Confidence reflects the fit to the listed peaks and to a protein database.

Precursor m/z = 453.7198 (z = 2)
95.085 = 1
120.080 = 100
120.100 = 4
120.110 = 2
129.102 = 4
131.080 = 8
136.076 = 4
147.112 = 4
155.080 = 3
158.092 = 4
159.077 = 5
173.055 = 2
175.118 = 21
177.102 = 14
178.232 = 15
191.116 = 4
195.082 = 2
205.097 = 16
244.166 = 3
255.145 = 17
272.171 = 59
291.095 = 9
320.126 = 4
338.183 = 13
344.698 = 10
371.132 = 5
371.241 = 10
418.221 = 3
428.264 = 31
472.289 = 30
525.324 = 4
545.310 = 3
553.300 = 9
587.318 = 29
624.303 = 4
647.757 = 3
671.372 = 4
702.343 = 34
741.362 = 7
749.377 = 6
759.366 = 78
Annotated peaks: 175.118 is y1+ +R; 272.171 is y2+ +P; 371.241 is y3+ +V; 472.289 is y4+ +T; 587.318 is y5+ +D; 702.343 is y6+ +D; 759.366 is y7+ +G; 205.097 is b2+ +FG; 320.126 is b3+ +D; 158.092 is y1-NH3+; 255.145 is y2-NH3+; 741.362 is y7-H2O+; 177.102 is a2+; 173.055 is int(GD); 120.080 is immonium F
Putative peptide: FGDDTVPR
Confidence: 0.99
Formula: C39H59N11O14
Matched intensity: 72%
Bond coverage: 7 of 7
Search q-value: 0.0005
Measured neutral mass: 905.425 Da

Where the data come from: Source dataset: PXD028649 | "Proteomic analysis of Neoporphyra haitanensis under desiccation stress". The sample comes from Pyropia haitanensis. Sample conditions: material: thalli; treatment: desiccation to 5% relative water content. The digesting enzyme was trypsin. The mass spectrometer used was Orbitrap Fusion Lumos, with HCD as the fragmentation method.